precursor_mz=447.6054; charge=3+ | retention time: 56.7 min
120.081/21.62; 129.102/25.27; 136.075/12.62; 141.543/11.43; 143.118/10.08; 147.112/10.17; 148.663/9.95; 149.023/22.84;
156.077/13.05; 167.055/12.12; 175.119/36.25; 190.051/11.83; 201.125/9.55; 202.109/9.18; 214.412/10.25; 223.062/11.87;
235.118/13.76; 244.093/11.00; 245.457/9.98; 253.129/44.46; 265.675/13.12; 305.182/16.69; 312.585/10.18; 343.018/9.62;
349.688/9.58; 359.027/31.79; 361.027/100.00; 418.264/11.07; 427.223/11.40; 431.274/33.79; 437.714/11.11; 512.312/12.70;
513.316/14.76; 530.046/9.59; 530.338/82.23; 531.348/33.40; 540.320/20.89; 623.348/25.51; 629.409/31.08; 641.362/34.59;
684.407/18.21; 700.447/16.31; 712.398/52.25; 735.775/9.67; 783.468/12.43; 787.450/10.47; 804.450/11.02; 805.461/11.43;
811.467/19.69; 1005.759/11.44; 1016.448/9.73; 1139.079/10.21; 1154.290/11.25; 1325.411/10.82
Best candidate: [Formyl]-IRELTAVVQKR
Est. probability: 80%
Lower-ranked matches: none close
Neutral mass: 1339.794 Da
Matched peaks: 530.338 is y4, 712.398 is b6, 175.119 is y1, 641.362 is b5, 431.274 is y3, 629.409 is y5, 623.348 is b5-18, 540.320 is b4, 811.467 is b7, 684.407 is a6, 700.447 is y6, 513.316 is y4-17, 265.675 is y4(2+), 783.468 is a7

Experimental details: Source organism: Mus musculus. Recorded for this sample: strain: CD-1 IGS. enzyme=trypsin. Instrument used: Orbitrap Fusion.